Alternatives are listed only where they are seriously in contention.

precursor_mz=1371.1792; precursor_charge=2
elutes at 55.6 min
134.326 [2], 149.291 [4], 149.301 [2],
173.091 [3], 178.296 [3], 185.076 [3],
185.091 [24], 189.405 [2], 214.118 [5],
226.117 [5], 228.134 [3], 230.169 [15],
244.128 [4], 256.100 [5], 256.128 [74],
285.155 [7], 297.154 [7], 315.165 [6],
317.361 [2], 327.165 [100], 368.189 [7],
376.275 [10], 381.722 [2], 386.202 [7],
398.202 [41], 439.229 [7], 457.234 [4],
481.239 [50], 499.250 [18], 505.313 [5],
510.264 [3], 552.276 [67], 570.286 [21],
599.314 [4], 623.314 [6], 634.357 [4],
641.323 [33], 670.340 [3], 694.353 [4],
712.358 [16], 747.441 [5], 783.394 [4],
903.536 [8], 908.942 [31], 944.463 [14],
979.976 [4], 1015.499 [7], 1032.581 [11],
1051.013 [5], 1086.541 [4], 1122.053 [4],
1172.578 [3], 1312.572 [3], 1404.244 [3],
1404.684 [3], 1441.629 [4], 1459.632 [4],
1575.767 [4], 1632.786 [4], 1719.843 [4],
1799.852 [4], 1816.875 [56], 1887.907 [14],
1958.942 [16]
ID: (ac)-AAAAATAAAAAAPSGGGGGGEEERLEEK(tmt) (confident)
Mods: acetylation on the N-terminus and a TMT 6/10/11-plex tag on K28
Monoisotopic mass: 2740.3467 Da
Bond coverage: 20 of 27
Peaks accounted for: 376.275 (y1) | 505.313 (y2) | 634.357 (y3) | 747.441 (y4) | 903.536 (y5) | 1032.581 (y6) | 1575.767 (y13) | 1632.786 (y14) | 1719.843 (y15) | 1816.875 (y16) | 908.942 (y16^2) | 1887.907 (y17) | 944.463 (y17^2) | 1958.942 (y18) | 979.976 (y18^2) | 1015.499 (y19^2) | 1051.013 (y20^2) | 1086.541 (y21^2) | 1122.053 (y22^2) | 1172.578 (y23^2) | 185.091 (b2) | 256.128 (b3) | 327.165 (b4) | 398.202 (b5) | 499.250 (b6) | 570.286 (b7) | 641.323 (b8) | 712.358 (b9) | 783.394 (b10) | 1799.852 (y16-17) | 481.239 (b6-18) | 552.276 (b7-18) | 623.314 (b8-18) | 694.353 (b9-18) | 228.134 (a3) | 173.091 (internal AT) | 214.118 (internal AAA) | 226.117 (internal AAT-18) | 244.128 (internal AAT) | 285.155 (internal AAAA) | 315.165 (internal AAAT) | 230.169 (whole tag)

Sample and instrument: The study covers Homo sapiens and Mus musculus. Recorded for this sample: method: TMT isobaric labelling, high pH reversed-phase fractionation, nanoLC-MS/MS DDA; fraction: fraction 3. The peptides result from digestion with trypsin. MS/MS fragmentation: HCD.